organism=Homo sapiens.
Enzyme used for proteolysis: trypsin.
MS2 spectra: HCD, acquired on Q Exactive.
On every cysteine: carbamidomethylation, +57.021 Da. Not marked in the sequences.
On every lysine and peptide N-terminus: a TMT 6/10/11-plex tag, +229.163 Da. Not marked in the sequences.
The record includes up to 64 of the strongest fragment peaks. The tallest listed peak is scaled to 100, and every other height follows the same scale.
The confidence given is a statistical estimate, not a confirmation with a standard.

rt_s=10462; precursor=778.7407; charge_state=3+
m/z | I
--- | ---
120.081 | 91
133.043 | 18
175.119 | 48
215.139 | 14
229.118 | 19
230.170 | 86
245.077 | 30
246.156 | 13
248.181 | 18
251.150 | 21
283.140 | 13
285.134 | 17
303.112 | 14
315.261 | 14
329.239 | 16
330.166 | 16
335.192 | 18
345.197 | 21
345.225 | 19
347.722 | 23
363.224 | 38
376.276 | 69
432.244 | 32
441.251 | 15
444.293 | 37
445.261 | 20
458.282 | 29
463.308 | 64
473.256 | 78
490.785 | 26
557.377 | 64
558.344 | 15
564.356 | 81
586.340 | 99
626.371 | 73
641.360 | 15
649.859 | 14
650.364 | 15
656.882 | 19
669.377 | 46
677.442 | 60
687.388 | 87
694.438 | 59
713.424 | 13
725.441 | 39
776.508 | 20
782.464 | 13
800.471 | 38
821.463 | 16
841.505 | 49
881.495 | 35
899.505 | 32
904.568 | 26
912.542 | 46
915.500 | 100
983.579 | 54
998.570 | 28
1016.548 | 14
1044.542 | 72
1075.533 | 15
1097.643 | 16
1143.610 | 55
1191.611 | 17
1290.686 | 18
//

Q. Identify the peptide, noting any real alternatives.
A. DGALTLDEFCAAFHLVVAR (almost certain, 99%)

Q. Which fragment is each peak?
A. immonium F at 120.08 | immonium C(cam) at 133.04 | y(1) at 175.12 | internal LT at 215.14 | internal LD at 229.12 | intact tag at 230.17 | internal DE at 245.08 | y(2) at 246.16 | internal HL at 251.15 | internal FH at 285.13 | internal CAA at 303.11 | internal TLD at 330.17 | b(1) at 345.20 | y(3) at 345.23 | y(6)++ at 347.72 | y(4) at 444.29 | a(3) at 445.26 | b(3) at 473.26 | y(5) at 557.38 | a(4) at 558.34 | b(4) at 586.34 | b(5)-H2O at 669.38 | b(5) at 687.39 | y(6) at 694.44 | b(6)-H2O at 782.46 | b(6) at 800.47 | y(7) at 841.51 | y(8) at 912.54 | b(7) at 915.50 | y(9) at 983.58 | a(8) at 1016.55 | b(8) at 1044.54 | y(10) at 1143.61 | b(9) at 1191.61 | y(11) at 1290.69

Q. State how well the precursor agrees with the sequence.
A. With a calculated m/z of 778.7420, the error comes to -1.6 ppm.

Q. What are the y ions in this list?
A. y1, y2, y3, y4, y5, y6, y7, y8, y9, y10 and y11.

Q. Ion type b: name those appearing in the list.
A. b1, b3, b4, b5, b6, b7, b8 and b9.

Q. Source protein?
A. RalBP1-associated Eps domain-containing protein 1 (REPS1, Q96D71), residues 335 to 353.